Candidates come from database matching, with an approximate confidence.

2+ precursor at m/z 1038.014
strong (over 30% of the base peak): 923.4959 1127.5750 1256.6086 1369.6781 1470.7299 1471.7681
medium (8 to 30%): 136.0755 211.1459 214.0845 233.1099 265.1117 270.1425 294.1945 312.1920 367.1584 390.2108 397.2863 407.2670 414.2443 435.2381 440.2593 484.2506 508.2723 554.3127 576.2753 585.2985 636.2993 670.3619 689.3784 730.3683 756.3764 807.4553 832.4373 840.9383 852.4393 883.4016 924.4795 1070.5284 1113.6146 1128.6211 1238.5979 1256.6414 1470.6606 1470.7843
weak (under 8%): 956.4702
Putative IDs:
* SSGYPLTIEGFAYLWSGAR	very strong, 99%
Chemical formula: C97H139N23O28
Calculated mass: 2074.0160 Da
Matched intensity: 53%
Bond coverage: 9 of 18
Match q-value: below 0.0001
Observed mass: 2074.013 Da
Fragment assignments:
| m/z | ion |
|---|---|
| 390.2108 | y4 |
| 689.3784 | y6 |
| 852.4393 | y7 |
| 1070.5284 | y9 |
| 1127.5750 | y10 |
| 1256.6086 | y11 |
| 1369.6781 | y12 |
| 1470.7299 | y13 |
| 840.9383 | y15^2+ |
| 1238.5979 | y11-H2O |
| 832.4373 | y15-NH3^2+ |
| 214.0845 | b3-H2O |
| 211.1459 | int. PL |
| 312.1920 | int. PLT |
| 136.0755 | immonium Y |

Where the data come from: The sample derives from Homo sapiens. Experimental condition: material: induced pluripotent stem cells; strain: 32R1-P32. For digestion, trypsin was used. Mass spectrometer used: TripleTOF 5600.